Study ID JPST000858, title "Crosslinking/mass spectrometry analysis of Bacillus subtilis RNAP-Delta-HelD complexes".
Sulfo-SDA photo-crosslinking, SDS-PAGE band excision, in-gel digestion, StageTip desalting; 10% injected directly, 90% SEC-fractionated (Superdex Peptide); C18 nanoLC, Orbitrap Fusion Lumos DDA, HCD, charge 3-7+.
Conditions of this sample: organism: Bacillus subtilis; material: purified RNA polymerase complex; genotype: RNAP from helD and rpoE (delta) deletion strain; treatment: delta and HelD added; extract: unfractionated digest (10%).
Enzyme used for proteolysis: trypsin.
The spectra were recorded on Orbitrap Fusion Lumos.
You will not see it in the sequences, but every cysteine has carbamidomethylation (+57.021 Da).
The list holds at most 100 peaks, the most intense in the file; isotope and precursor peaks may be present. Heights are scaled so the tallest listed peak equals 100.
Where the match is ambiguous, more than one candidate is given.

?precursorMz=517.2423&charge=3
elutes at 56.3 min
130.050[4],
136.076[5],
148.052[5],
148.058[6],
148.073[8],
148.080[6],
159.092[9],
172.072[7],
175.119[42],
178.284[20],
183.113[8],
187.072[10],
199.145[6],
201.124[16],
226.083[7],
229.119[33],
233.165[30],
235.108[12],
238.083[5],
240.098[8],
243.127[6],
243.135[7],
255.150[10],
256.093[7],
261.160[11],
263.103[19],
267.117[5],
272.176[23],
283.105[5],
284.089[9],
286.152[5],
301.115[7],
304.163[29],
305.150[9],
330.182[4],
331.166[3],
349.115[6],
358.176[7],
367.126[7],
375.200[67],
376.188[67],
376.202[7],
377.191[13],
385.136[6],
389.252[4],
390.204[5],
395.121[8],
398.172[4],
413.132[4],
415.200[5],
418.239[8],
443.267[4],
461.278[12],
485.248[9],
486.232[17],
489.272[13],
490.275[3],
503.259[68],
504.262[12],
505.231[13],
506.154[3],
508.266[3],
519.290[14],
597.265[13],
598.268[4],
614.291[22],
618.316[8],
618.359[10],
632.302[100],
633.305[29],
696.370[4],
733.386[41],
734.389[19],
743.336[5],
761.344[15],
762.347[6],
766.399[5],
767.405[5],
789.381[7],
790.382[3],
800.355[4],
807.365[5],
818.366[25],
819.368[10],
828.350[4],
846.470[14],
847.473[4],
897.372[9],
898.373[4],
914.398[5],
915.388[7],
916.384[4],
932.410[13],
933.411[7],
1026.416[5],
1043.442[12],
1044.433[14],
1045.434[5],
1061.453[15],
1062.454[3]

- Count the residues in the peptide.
  Its length is 13 residues.

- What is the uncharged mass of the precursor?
  1548.705 Da [(m/z − 1.00728) × 3].

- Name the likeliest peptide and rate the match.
  IDFIENGEEQAER
P(correct): 99%

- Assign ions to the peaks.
  y1 = 175.119, y2 = 304.163, y3 = 375.200, y4 = 503.259, y5 = 632.302, y6 = 761.344, y7 = 818.366, y8 = 932.410, y9 = 1061.453, b2 = 229.119, b3 = 376.188, b4 = 489.272, b5 = 618.316, b7 = 789.381, y2-18 = 286.152, y4-18 = 485.248, y4-17 = 486.232, y4-18(2+) = 243.127, y5-18 = 614.291, y6-18 = 743.336, y7-18 = 800.355, y8-18 = 914.398, y8-17 = 915.388, y9-18 = 1043.442, y9-17 = 1044.433, b3-18 = 358.176, a2 = 201.124, a4 = 461.278, internal NG = 172.072, internal GE = 187.072, internal FI-28 = 233.165, internal DF-28 = 235.108, internal IE = 243.135, internal FI = 261.160, internal DF = 263.103, internal ENG-18 = 283.105, internal ENG = 301.115, internal FIE = 390.204, internal DFIE = 505.231, y3+i = 376.202, b3+i = 377.191, b4+i = 490.275, y4+i = 504.262, y5+i = 633.305, y6+i = 762.347, b7+i = 790.382, y7+i = 819.368, y8-17+i = 916.384, y8+i = 933.411, y9-17+i = 1045.434, y9+i = 1062.454

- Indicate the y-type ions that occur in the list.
  y1, y2, y3, y4, y5, y6, y7, y8 and y9.

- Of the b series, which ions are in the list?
  b2, b3, b4, b5 and b7.

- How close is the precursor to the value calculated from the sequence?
  Error -0.4 ppm vs. calculated m/z 517.2425.